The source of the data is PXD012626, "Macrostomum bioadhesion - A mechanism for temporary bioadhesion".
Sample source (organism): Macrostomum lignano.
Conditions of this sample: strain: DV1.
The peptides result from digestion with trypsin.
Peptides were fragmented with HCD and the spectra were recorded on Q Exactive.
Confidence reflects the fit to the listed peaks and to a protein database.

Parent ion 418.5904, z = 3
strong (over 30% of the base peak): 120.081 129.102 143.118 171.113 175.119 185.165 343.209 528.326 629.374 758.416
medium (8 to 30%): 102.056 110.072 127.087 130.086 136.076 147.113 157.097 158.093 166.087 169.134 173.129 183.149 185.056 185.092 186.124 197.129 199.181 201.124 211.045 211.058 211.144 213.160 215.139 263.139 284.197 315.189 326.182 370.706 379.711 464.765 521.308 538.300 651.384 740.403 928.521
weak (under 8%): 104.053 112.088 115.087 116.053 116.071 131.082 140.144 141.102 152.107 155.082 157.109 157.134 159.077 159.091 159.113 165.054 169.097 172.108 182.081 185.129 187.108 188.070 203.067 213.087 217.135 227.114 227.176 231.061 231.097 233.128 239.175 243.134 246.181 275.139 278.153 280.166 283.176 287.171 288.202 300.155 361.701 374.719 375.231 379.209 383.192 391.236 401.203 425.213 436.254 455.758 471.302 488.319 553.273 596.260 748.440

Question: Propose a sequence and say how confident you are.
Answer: {"VLLGLETGKPAR": "secure"}

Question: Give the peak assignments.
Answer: y1 at 175.12, y3 at 343.21, y3++ at 172.11, y4 at 471.30, y5 at 528.33, y6 at 629.37, y6++ at 315.19, y7 at 758.42, y7++ at 379.71, y8++ at 436.25, y9 at 928.52, y9++ at 464.77, y10++ at 521.31, b2 at 213.16, y1-H2O at 157.11, y1-NH3 at 158.09, y3-NH3 at 326.18, y7-H2O at 740.40, y7-H2O++ at 370.71, y9-H2O++ at 455.76, a2 at 185.17, internal GKP at 283.18, internal LLG at 284.20, internal TGK at 287.17, internal GLE at 300.16, internal GLET at 401.20, imm. E at 102.06, imm. R-NH3 at 112.09

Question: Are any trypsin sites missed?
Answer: The peptide contains none.

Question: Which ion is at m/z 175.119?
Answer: At m/z 175.119 the ion is y1, which denotes the last residue (R), charge 1+.

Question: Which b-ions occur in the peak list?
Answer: b2.

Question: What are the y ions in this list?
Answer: y1, y3, y4, y5, y6, y7, y8, y9 and y10.